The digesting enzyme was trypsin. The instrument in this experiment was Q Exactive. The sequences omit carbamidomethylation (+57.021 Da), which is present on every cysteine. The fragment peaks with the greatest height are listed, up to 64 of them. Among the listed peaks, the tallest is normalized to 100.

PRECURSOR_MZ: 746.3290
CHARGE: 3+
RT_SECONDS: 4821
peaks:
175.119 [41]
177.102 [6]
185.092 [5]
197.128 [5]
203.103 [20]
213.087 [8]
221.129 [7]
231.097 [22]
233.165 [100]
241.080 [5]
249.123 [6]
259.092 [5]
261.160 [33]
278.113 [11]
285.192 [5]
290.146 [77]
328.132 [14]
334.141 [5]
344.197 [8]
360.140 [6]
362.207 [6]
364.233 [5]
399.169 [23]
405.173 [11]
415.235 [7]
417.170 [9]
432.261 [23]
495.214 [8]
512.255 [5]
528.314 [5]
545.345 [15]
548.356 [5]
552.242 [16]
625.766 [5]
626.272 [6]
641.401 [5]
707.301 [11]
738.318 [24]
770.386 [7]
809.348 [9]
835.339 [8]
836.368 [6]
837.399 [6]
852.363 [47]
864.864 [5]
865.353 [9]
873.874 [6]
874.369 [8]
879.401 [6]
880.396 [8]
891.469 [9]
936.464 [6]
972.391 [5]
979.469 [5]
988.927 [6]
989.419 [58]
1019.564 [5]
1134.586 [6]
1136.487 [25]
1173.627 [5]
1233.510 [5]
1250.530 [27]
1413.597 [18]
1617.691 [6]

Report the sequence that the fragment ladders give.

The precursor's neutral mass is 2235.965 Da, given m/z 746.3290 and charge 3+.

y ladder as read from the C-terminus, with water plus a proton (19.018) as the base:
y1 175.119: +156.101 = R
y2 290.146: +115.027 = D
y3 405.173: +115.027 = D
y4 552.242: +147.069 = F
y5 738.318: +186.076 = W
y6 852.363: +114.045 = N
y7 989.419: +137.056 = H
y8 1136.487: +147.068 = F
y9 1250.530: +114.043 = N
y10 1413.597: +163.067 = Y
y12 1617.691: +204.094 = a gap (could be F + G, in either order)
Difference between MH+ and the last y ion: 619.28 = a stretch that the mass alone does not identify

Reading the b ions from the N-terminus, with a proton (1.007) as the start:
b2 261.160: +260.153 = a gap (could be F + L/I, in either order)
b3 362.207: +101.047 = T

Between the cleavages of b 362.207 and y 1617.691, by the precursor mass: 258.08 = tentatively E + E

So far the sequence reads [260.153 Da]T[258.08 Da][204.094 Da]YNFHNWFDDR, with masses in place of the unread parts.

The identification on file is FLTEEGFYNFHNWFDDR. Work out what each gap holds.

The gap of 260.153 is FL, calculated 260.152.
The gap of 258.08 is EE, calculated 258.085.
The gap of 204.094 is GF, calculated 204.090.
Total: 2235.965 Da calculated, 2235.965 Da from the precursor.

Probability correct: 99%
Labelled peaks: y1+ at 175.119, internal-TE-CO at 203.103, internal-TE-H2O at 213.087, internal-TE at 231.097, a2+ at 233.165, internal-EE-H2O at 241.080, internal-EE at 259.092, b2+ at 261.160, internal-YN at 278.113, y2+ at 290.146, internal-EGF at 334.141, b3-H2O+ at 344.197, internal-TEE at 360.140, b3+ at 362.207, y3+ at 405.173, y7++ at 495.214, y4+ at 552.242, y9++ at 625.766, y9++ 13C at 626.272, y10++ at 707.301, y5+ at 738.318, y12++ at 809.348, y6-NH3+ at 835.339, y6+ at 852.363, y13-H2O++ at 864.864, y13-NH3++ at 865.353, y13++ at 873.874, y13++ 13C at 874.369, y7-NH3+ at 972.391, y7+ at 989.419, y8+ at 1136.487, y9-NH3+ at 1233.510, y9+ at 1250.530, y10+ at 1413.597, y12+ at 1617.691